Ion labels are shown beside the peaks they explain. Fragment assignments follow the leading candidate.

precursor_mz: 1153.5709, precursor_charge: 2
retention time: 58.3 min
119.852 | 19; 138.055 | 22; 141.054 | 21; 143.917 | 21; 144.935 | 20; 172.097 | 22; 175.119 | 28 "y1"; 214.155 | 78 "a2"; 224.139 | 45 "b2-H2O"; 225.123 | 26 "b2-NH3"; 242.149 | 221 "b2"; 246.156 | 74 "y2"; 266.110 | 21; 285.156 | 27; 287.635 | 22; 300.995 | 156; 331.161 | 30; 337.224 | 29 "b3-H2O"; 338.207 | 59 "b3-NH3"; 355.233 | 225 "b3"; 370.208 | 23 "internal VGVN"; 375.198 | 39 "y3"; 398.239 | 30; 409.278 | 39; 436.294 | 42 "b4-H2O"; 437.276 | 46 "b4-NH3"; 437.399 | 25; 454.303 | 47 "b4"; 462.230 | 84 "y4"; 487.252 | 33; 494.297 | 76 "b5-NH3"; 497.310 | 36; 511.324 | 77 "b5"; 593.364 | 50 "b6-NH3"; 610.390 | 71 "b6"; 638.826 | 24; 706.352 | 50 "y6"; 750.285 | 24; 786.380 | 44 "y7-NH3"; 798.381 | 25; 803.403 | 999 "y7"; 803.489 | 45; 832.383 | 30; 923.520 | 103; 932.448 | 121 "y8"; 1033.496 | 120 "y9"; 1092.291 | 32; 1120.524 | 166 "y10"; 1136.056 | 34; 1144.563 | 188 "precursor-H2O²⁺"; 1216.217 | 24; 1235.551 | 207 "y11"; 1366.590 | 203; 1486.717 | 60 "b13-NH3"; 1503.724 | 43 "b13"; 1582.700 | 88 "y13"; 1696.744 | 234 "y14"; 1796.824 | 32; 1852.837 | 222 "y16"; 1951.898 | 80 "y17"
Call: QLIVGVNK(lac)M(ox)DSTEPPFSEAR
Conf.: 0.90
Modified residues: lactylation on K8 and oxidation on M9
Calculated monoisotopic mass: 2305.1260 Da
Explained intensity: 78%

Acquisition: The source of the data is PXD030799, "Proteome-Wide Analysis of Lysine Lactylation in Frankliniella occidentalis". Organism: Frankliniella sp. BIOUG14947-G11. Survey of lysine lactylation across the proteome of the western flower thrips, a vector of plant viruses. Whole thrips proteins were digested and lactylated peptides were enriched with an anti-lactyllysine antibody; there are no experimental groups. Sample details: material: whole insect; extract: anti-lactyllysine immunoaffinity enrichment. Protein cleavage by trypsin. Instrument: Q Exactive HF (fragmentation by HCD).